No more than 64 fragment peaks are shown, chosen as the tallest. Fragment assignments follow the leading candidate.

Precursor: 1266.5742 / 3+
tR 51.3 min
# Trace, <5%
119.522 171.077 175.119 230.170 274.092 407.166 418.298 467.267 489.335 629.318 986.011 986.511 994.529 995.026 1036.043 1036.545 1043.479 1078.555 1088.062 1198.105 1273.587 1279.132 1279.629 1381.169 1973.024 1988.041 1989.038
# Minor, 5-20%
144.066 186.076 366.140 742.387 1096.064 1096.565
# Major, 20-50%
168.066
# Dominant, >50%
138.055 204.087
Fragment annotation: 175.119 [y1 +R], 742.387 [y5], 1043.479 [y8 +GED], 418.298 [b1 +(+304.21)-L], 489.335 [b2 +A], 138.055 [oxonium HexNAc fragment], 144.066 [oxonium HexNAc fragment], 168.066 [oxonium HexNAc-2H2O], 186.076 [oxonium HexNAc-H2O], 204.087 [oxonium HexNAc], 366.140 [oxonium HexHexNAc], 994.529 [Y0^2], 1096.064 [Y1^2], 1988.041 [Y0], 995.026 [Y0^2+i]
Ranked matches:
#1 (+304.21)-LANLTQGEDQYYLR carrying about 1810 Da of N-glycan of unsettled composition (90%)
Precursor neutral mass: 3796.701 Da

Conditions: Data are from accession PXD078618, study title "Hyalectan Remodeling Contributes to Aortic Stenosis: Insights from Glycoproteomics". Species: Homo sapiens. Guanidine HCl extracts of valve leaflets; reduction, alkylation, trypsin/LysC digestion, C18 cleanup, TMTpro 16plex labelling, HILIC-Z glycopeptide enrichment into 16 fractions; nanoLC C18 on Orbitrap Ascend with HCD-alt-EThcD. Sample details: material: aortic valve leaflet; extract: guanidine HCl extract, glycopeptide enriched (HILIC-Z); multiplexed groups: control valve, noncalcified and calcified regions of diseased valve, pooled reference. The sample was digested using trypsin. Fragmentation was carried out by HCD, with Orbitrap Ascend as the instrument.